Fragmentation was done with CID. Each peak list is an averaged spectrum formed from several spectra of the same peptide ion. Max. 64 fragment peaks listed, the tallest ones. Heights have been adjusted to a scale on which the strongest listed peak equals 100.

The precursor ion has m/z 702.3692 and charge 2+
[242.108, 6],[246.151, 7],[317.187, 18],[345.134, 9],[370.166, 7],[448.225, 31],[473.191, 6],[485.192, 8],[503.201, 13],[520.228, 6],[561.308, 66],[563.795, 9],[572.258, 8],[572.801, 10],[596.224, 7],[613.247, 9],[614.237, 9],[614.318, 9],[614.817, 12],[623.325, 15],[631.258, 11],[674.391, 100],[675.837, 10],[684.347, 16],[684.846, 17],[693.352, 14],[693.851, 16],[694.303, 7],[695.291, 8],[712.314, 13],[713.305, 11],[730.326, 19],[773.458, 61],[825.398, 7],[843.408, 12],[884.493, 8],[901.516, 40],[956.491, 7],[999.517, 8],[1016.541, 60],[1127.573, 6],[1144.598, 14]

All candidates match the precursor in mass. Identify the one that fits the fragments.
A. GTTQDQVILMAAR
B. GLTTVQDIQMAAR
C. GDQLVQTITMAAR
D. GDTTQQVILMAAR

GTTQDQVILMAAR, option A.

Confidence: confident
Peak identities:
242.11	b3-H2O
246.15	y2
317.19	y3
345.13	int TQD
370.17	b4-H2O
448.23	y4
473.19	int TQDQ
485.19	b5-H2O
503.20	b5
561.31	y5
563.80	y10-H2O^2
572.80	y10^2
613.25	b6-H2O
614.24	b6-NH3
614.32	y11-H2O^2
614.82	y11-NH3^2
623.33	y11^2
631.26	b6
674.39	y6
693.35	p-H2O^2
693.85	p-NH3^2
712.31	b7-H2O
713.31	b7-NH3
730.33	b7
773.46	y7
825.40	b8-H2O
843.41	b8
884.49	y8-NH3
901.52	y8
956.49	b9
999.52	y9-NH3
1016.54	y9
1127.57	y10-NH3
1144.60	y10